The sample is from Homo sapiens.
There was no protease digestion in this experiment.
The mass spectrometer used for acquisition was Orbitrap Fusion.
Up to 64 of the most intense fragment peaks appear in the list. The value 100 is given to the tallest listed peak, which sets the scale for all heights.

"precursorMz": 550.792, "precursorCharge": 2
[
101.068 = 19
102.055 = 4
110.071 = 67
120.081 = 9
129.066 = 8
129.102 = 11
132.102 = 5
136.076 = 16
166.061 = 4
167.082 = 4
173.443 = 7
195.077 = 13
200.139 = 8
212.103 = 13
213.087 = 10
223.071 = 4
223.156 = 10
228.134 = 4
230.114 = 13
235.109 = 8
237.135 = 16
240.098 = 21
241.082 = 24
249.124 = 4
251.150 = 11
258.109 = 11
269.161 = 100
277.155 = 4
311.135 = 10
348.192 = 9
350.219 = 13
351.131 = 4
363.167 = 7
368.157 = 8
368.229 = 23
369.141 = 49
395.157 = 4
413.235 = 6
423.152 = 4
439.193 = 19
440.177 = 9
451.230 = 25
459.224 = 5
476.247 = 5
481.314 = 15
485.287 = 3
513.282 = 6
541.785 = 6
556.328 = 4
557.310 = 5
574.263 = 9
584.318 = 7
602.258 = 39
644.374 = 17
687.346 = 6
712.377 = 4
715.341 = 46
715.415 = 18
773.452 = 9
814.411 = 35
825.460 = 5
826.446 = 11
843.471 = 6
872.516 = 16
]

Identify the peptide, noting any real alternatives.
QEQAYLVHI - 0.99

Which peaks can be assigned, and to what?
102.055  E immonium
110.071  H immonium
132.102  y1+
136.076  Y immonium
230.114  a2+
235.109  internal AY
237.135  internal VH
240.098  b2-H2O+
241.082  b2-NH3+
251.150  y2-H2O+
258.109  b2+
269.161  y2+
277.155  internal YL
348.192  internal AYL
350.219  y3-H2O+
363.167  internal QAY
368.157  b3-H2O+
368.229  y3+
369.141  b3-NH3+
439.193  b4-H2O+
440.177  b4-NH3+
481.314  y4+
513.282  internal YLVH
541.785  precursor-H2O++
602.258  b5-H2O+
644.374  y5+
715.341  b6-H2O+
715.415  y6+
814.411  b7-H2O+
826.446  y7-NH3+
843.471  y7+

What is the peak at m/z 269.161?
What appears at m/z 269.161 is y2+, namely the last 2 residues (HI), charge 1+.

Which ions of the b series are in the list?
b2.

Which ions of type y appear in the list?
y1, y2, y3, y4, y5, y6 and y7.